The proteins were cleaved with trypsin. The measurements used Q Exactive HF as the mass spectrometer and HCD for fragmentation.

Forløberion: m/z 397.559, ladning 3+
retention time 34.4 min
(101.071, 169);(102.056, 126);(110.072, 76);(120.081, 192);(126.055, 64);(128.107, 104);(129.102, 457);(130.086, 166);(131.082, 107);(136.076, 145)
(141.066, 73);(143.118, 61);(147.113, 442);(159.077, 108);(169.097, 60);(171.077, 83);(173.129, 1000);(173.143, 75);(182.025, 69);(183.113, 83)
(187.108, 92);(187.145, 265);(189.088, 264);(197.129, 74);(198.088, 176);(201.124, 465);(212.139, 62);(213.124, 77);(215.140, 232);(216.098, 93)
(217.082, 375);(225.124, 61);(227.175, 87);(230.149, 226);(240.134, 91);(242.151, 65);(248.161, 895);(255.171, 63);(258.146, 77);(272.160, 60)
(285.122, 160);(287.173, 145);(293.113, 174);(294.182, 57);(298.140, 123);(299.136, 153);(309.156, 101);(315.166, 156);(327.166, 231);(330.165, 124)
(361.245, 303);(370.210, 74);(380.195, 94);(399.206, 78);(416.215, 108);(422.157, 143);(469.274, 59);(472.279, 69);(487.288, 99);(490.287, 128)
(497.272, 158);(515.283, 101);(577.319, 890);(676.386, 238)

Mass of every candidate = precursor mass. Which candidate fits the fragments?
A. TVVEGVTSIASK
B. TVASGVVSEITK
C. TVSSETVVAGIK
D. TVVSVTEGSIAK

(B)

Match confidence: very strong, 99%
Labelled peaks: a2 (173.13); y2 (248.16); y5 (577.32); b2 (201.12); y1-H2O (129.10); y1 (147.11); internal SE (217.08); y3 (361.25); internal IT-CO (187.15); internal SE-CO (189.09); y6 (676.39); internal IT (215.14); y2-H2O (230.15); internal ASG-H2O (198.09); y1-NH3 (130.09); b6-H2O (497.27); internal VASG (315.17); y4 (490.29); Imm-E (102.06); internal SEI (330.17); b5 (416.22); internal AS (159.08); internal AS-CO (131.08); b6 (515.28); a6 (487.29); internal ASG (216.10); internal VS (187.11); internal VAS-H2O (240.13); b2-H2O (183.11); internal VAS (258.15); internal IT-H2O (197.13); internal AS-H2O (141.07); y4-H2O (472.28); internal VS-H2O (169.10); b3 (272.16)